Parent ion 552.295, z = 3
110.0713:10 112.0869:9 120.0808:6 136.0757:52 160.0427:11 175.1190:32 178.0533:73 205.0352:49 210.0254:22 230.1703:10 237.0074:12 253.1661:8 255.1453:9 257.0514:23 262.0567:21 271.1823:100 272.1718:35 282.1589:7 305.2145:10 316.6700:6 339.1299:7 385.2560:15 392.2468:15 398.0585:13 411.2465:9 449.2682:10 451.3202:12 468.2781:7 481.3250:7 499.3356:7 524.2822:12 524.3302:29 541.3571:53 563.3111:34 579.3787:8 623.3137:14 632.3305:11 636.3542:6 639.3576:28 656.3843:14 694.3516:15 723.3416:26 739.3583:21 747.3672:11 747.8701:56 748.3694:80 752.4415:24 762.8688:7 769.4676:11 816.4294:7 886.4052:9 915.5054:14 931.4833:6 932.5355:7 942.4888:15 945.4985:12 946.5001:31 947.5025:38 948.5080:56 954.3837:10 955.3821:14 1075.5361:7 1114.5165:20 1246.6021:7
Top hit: (tmtpro)-SGNC(cam)YLDIRPR (99%)
Backbone bonds with an ion: 9 of 10 | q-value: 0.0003 | Species: Mus musculus | Observed mass: 1653.863 Da
Fragment matches:
ion	m/z
y4²⁺	271.1823
y4	541.3571
imm. Y	136.0757
y2	272.1718
b3	563.3111
y1	175.1190
y4-NH3	524.3302
y5-NH3	639.3576
b4	723.3416
y6-NH3	752.4415
b7	1114.5165
b1	392.2468
y10-H2O²⁺	623.3137
y5	656.3843
y7-NH3	915.5054
y6	769.4676
whole tag	305.2145
b2	449.2682
y2-NH3	255.1453
y3-NH3	411.2465
b5	886.4052
imm. R-NH3	112.0869
y8-NH3	1075.5361
y7	932.5355
y10-NH3	1246.6021

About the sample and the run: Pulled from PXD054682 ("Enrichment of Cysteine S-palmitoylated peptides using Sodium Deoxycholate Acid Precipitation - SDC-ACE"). The study's record names Acyrthosiphon pisum and Mus musculus. Recorded for this sample: material: tissue membrane protein fraction (pooled TMT mix of six tissues); tmt channels: kidney, heart, brain, liver, brown adipose tissue, white adipose tissue (2 replicates each), tissue mixture; extract: SDC-ACE enriched de-palmitoylated peptides; method: TMTpro labelling, high pH RP fractionation, Orbitrap Exploris 480, HCD; fraction: high pH fraction 05. The sample was digested using trypsin. Fragmentation used: HCD.